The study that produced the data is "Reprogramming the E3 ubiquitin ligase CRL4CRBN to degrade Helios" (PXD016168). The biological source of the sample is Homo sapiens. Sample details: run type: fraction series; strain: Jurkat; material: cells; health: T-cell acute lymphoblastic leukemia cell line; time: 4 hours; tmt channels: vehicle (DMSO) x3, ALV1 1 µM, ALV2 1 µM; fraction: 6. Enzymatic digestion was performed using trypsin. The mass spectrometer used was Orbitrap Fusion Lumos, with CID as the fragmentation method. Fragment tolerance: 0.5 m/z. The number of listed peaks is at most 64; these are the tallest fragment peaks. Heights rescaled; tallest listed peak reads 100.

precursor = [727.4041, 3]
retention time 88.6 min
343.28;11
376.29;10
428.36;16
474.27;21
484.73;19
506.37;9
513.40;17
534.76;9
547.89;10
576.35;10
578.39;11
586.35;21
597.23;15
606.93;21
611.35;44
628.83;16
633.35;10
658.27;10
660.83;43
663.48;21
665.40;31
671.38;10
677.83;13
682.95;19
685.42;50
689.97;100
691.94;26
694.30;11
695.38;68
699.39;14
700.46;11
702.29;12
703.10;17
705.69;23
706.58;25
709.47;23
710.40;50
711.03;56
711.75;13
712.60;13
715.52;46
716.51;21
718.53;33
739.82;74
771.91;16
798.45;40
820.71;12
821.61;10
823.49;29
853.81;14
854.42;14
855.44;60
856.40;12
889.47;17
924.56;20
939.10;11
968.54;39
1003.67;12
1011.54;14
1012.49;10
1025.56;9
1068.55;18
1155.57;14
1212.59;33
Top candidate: [TMT6plex]-NNQVLGIGSGSTIVHAVQ[Deamidated]R (confidence 98%)
Molecular formula: C90[13C]4H159N28[15N]O30
Precursor error: -0.3 ppm
Explained intensity: 44%
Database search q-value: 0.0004
Protein: Ribose-5-phosphate isomerase (RPIA, P49247)
Residues: 96-114
Annotation:
- y4, 474.27
- y9^2+, 506.37
- y10^2+, 534.76
- b9-18^2+, 547.89
- b10-18^2+, 576.35
- y11^2+, 578.39
- b3, 586.35
- y12^2+, 606.93
- y5, 611.35
- b11^2+, 628.83
- y13^2+, 663.48
- b4, 685.42
- y14^2+, 691.94
- y6, 710.40
- b5, 798.45
- y7, 823.49
- b6, 855.44
- b6 isotope, 856.40
- b16^2+, 889.47
- y8, 924.56
- b17^2+, 939.10
- b7, 968.54
- b18^2+, 1003.67
- y9, 1011.54
- y9 isotope, 1012.49
- b8, 1025.56
- y10, 1068.55
- y11, 1155.57
- y12, 1212.59